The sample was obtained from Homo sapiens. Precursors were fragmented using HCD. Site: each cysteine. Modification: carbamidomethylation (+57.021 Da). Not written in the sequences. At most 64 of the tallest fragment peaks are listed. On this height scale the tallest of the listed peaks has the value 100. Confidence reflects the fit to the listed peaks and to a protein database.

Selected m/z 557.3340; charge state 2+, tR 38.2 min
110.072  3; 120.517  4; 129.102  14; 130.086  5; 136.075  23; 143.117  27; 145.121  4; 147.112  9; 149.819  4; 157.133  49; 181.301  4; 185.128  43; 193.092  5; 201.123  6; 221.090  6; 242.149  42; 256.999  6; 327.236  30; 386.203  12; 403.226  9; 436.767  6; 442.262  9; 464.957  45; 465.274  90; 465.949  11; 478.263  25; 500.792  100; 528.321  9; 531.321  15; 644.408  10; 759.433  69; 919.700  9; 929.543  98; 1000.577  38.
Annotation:
| m/z | ion |
|---|---|
| 147.112 | y1+ |
| 403.226 | y3+ |
| 531.321 | y4+ |
| 644.408 | y5+ |
| 759.433 | y6+ |
| 436.767 | y7++ |
| 929.543 | y8+ |
| 465.274 | y8++ |
| 1000.577 | y9+ |
| 500.792 | y9++ |
| 185.128 | b2+ |
| 242.149 | b3+ |
| 129.102 | y1-H2O+ |
| 130.086 | y1-NH3+ |
| 386.203 | y3-NH3+ |
| 157.133 | a2+ |
ID: IAGIDLKQQK (99%)
Modifications: none; Elemental formula: C49H88N14O15; Calculated monoisotopic mass: 1112.6554 Da; Error: -1.7 ppm; Explained intensity: 73%; Bond coverage: 8 of 9; From protein: Probable ATP-dependent RNA helicase DDX23 (DDX23, Q9BUQ8); Species: Homo sapiens; Order not fixed by the main ion series: none